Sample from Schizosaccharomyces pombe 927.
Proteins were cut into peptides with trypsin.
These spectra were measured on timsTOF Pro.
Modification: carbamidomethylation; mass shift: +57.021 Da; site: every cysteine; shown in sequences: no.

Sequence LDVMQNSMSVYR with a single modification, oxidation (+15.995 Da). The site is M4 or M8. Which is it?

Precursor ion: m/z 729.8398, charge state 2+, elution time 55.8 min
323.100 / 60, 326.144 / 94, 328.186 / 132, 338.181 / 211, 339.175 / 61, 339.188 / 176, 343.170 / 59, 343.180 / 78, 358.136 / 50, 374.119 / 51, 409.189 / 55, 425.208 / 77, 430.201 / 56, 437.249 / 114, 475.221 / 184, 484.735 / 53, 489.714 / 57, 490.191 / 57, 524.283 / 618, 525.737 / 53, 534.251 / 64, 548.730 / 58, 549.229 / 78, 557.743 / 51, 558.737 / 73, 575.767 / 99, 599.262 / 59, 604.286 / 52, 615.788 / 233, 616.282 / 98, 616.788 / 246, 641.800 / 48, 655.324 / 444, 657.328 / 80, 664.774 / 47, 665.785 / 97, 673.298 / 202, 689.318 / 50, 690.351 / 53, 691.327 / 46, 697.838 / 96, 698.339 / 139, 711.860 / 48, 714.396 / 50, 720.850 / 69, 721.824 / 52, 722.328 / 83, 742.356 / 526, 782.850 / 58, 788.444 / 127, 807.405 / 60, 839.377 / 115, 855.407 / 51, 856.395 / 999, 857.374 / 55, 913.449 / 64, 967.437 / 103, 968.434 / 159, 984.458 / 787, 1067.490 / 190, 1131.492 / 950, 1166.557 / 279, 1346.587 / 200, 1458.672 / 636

The site is M4: LDVM[Oxidation]QNSMSVYR. What is seen for y6 at 742.356, y7 at 856.395 and y8 at 984.458 fits M4 and does not fit M8.

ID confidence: near certain
Marked peaks: 328.186 [b3]; 338.181 [y2]; 437.249 [y3]; 475.221 [b4]; 524.283 [y4]; 615.788 [y10^2]; 655.324 [y5]; 673.298 [y11^2]; 697.838 [parent-64^2]; 698.339 [parent-64^2 13C]; 742.356 [y6]; 839.377 [y7-17]; 856.395 [y7]; 967.437 [y8-17]; 984.458 [y8]; 1067.490 [y9-64]; 1131.492 [y9]; 1166.557 [y10-64]; 1458.672 [parent]